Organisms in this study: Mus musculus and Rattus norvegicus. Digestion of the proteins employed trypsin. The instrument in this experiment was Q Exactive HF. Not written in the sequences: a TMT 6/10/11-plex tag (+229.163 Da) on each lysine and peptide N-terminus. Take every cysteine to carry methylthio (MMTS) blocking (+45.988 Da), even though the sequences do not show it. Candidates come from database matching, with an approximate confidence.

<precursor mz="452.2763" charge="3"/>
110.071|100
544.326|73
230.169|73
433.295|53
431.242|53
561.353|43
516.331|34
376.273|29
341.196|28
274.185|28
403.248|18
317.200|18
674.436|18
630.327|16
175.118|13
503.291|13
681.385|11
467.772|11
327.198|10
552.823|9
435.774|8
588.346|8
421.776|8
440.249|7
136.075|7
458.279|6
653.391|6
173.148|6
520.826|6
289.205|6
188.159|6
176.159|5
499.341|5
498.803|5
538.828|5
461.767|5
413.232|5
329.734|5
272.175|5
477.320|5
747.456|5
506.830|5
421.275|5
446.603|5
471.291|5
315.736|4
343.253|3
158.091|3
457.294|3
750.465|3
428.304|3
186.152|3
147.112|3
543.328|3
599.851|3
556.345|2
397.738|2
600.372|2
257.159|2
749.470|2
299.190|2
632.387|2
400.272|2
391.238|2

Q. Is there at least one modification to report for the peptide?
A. No modifications to list.

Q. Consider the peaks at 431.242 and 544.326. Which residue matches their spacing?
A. It works out to 113.084, which fits leucine or isoleucine (L/I) (residue mass 113.084).

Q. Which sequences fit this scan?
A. SNIHLQGK (confidence 99%)

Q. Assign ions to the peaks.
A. {"110.071": "H immonium", "230.169": "intact tag", "289.205": "a1", "317.200": "b1", "341.196": "b4(2+)", "376.273": "y1", "397.738": "b5(2+)", "403.248": "a2", "413.232": "b2-H2O", "431.242": "b2", "433.295": "y2", "446.603": "prec-NH3(3+)", "461.767": "b6(2+)", "516.331": "a3", "544.326": "b3", "561.353": "y3", "653.391": "a4", "674.436": "y4", "681.385": "b4"}

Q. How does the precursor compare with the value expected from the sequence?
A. The expected m/z is 452.2784, making the error -4.7 ppm.